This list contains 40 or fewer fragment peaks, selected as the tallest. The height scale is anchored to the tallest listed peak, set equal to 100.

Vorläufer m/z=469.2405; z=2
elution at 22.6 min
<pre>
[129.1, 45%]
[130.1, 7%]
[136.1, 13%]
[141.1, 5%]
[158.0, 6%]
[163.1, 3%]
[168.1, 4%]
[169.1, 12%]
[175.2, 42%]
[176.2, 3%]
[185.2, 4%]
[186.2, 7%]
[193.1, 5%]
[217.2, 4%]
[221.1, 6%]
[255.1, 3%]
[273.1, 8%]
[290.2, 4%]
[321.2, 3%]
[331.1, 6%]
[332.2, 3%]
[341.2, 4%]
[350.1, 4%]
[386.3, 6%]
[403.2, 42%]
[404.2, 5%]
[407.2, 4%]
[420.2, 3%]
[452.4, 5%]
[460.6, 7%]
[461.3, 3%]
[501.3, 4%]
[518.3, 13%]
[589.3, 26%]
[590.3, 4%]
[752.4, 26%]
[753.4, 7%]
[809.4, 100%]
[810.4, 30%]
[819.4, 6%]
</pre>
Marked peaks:
| m/z | ion |
|---|---|
| 175.2 | y1 +R |
| 290.2 | y2 +D |
| 403.2 | y3 +L |
| 518.3 | y4 +D |
| 589.3 | y5 +A |
| 752.4 | y6 +Y |
| 809.4 | y7 +G |
| 186.2 | b2 +KG |
| 420.2 | b4 +YA |
| 273.1 | y2-NH3 |
| 386.3 | y3-NH3 |
| 501.3 | y4-NH3 |
| 168.1 | b2-H2O |
| 169.1 | b2-NH3 |
| 331.1 | b3-H2O |
| 321.2 | a3 |
| 136.1 | imm(Y) |
| 404.2 | y3 13C |
| 590.3 | y5 13C |
| 753.4 | y6 13C |
| 810.4 | y7 13C |
Candidate peptides:
- KGYADLDR, probability 0.99
Mods: none; Elemental formula: C40H64N12O14; Theoretical neutral mass: 936.4665 Da; Share of listed intensity explained: 74%; Cleavages seen: 7 of 7; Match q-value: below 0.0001; Measured neutral mass: 936.466 Da; Residues the ladder does not order: none

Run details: Source species: Mycolicibacterium smegmatis. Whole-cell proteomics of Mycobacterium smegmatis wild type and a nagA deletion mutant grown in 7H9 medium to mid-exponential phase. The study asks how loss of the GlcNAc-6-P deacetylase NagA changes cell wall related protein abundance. Recorded for this sample: material: whole cells; medium: Middlebrook 7H9; time: mid-exponential phase (OD600 0.8); genotype: nagA deletion mutant. Peptides were produced with trypsin as the protease. The mass spectrometer was Orbitrap Fusion. Fragment m/z values are accurate only to about 0.5.